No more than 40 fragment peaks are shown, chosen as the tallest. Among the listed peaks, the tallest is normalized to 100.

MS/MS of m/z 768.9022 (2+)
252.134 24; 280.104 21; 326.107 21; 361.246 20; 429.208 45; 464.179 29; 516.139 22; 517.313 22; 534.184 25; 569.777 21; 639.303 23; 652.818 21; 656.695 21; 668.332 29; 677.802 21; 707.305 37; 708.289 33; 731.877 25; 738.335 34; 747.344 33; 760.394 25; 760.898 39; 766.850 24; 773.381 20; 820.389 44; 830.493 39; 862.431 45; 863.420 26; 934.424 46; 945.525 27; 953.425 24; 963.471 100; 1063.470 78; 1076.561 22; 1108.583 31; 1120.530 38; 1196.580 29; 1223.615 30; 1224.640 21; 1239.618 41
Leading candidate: K[Carbamidomethyl]QDYDINELTIK
Confidence: fair, 70%
Alternative assignments: none
Neutral mass: 1535.790 Da
Ion assignments: 361.246 y3, 429.208 b3, 639.303 b10²⁺, 707.305 b5, 760.394 p-NH3²⁺, 760.898 p-NH3²⁺ iso1, 820.389 b6, 830.493 y7, 934.424 b7, 945.525 y8, 1063.470 b8, 1108.583 y9, 1223.615 y10

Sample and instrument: The material is from Adineta vaga. The digest was prepared with trypsin. Acquisition instrument: timsTOF Pro.